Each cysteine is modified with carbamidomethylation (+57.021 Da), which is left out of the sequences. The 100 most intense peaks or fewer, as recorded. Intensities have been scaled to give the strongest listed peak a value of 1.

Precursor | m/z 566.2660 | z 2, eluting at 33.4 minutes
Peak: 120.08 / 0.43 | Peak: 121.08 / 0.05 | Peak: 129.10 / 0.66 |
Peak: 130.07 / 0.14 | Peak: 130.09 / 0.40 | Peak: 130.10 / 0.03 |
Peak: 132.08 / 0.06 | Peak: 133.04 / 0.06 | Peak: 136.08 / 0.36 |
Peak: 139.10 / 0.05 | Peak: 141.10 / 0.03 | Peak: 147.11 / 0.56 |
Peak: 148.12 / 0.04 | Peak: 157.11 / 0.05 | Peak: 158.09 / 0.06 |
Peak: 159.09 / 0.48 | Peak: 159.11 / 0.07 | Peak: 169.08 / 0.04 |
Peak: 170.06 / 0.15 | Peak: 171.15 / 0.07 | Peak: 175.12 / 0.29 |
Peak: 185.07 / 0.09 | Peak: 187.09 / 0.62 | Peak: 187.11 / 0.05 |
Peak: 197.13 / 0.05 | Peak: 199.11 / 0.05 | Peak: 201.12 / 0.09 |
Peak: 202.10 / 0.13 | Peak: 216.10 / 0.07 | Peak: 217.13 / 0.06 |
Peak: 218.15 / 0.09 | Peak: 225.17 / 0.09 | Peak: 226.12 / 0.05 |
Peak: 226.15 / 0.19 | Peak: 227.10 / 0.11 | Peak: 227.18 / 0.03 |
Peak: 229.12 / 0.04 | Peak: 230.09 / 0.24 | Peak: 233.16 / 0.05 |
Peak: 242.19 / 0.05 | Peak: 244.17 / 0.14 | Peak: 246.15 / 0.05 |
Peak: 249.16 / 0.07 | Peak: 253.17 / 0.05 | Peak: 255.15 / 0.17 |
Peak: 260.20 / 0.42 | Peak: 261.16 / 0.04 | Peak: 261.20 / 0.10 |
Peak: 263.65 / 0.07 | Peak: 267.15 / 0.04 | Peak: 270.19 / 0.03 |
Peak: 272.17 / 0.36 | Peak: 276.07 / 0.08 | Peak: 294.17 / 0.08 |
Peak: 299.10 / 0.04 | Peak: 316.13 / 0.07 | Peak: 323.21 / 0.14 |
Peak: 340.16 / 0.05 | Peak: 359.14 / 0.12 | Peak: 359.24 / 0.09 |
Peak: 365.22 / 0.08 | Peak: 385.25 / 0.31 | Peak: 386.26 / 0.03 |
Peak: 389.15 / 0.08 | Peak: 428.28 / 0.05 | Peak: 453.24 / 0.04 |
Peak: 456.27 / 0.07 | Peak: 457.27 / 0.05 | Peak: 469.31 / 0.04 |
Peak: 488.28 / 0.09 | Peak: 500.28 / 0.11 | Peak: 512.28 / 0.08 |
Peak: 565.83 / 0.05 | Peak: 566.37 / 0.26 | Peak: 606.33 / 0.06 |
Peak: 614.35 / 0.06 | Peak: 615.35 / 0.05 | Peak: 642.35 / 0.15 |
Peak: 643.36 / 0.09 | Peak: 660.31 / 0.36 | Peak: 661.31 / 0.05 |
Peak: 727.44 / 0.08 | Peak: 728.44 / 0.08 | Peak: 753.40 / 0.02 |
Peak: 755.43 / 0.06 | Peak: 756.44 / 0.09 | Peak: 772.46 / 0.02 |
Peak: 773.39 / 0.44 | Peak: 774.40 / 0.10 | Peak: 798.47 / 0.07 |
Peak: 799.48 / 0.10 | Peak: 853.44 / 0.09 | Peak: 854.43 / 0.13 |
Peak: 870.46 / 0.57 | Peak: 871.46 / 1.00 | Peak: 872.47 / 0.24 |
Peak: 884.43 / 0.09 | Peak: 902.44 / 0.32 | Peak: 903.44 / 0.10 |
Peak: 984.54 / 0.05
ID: (+43.01)-WELCDIPR
Confidence in the match: good
Modified residues: carbamylation on the N-terminus
Molecular formula: C49H74N14O15S
Precursor error: -0.4 ppm
Intensity explained: 28%
Backbone bonds with an ion: 7 of 7
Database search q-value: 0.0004
From protein: Plasminogen (PLG, P00747)
Protein positions: 254-261
Assigned peaks:
* 133.04 = C(cam) immonium
* 157.11 = y(1)-H2O
* 158.09 = y(1)-NH3
* 159.09 = W immonium
* 175.12 = y(1)
* 202.10 = a(1)
* 230.09 = b(1)
* 255.15 = y(2)-NH3
* 272.17 = y(2)
* 359.14 = b(2)
* 385.25 = y(3)
* 386.26 = y(3) 13C
* 389.15 = int LCD
* 500.28 = y(4)
* 660.31 = y(5)
* 661.31 = y(5) 13C
* 773.39 = y(6)
* 774.40 = y(6) 13C
* 884.43 = y(7)-H2O
* 902.44 = y(7)
* 903.44 = y(7) 13C

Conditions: This one is from Homo sapiens. Sample details: material: serum; clinical group: HLA-conferred type 1 diabetes risk. Digestion enzyme: trypsin. Peptides were fragmented with HCD and the spectra were recorded on Q Exactive HF.